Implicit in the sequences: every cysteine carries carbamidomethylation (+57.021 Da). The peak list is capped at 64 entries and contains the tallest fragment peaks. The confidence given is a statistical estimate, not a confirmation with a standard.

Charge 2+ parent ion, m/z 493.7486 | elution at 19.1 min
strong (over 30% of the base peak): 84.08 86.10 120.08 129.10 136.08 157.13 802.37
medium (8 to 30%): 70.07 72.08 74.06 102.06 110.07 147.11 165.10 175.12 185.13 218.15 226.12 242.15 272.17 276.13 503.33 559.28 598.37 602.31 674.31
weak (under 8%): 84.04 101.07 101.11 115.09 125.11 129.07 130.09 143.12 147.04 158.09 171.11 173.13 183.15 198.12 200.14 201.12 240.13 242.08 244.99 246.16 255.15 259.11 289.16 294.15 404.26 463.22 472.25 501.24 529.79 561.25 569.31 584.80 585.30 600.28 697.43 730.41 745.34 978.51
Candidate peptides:
  AIGADSAEPR (very high)
Mods: none; Calculated monoisotopic mass: 985.4829 Da; Precursor mass error: -0.2 ppm; Share of listed intensity explained: 49%; Backbone bonds with an ion: 7 of 9; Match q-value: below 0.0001; Protein match: ATP-binding cassette sub-family F member 1 (A0A7M7PZ73); Location: 195-204; Order not fixed by the main ion series: A1-I2, A7-E8
Ions assigned:
* 175.12 = y1
* 272.17 = y2
* 472.25 = y4
* 559.28 = y5
* 674.31 = y6
* 745.34 = y7
* 802.37 = y8
* 185.13 = b2
* 242.15 = b3
* 158.09 = y1-NH3
* 255.15 = y2-NH3
* 157.13 = a2
* 101.07 = int GA-CO
* 129.07 = int GA
* 143.12 = int IG-CO
* 171.11 = int IG
* 70.07 = immonium P
* 84.04 = immonium E-H2O
* 86.10 = immonium L/I
* 102.06 = immonium E

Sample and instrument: In terms of species, the sample is from Nasonia vitripennis. Proteins were proteolysed with trypsin. Run on Q Exactive HF.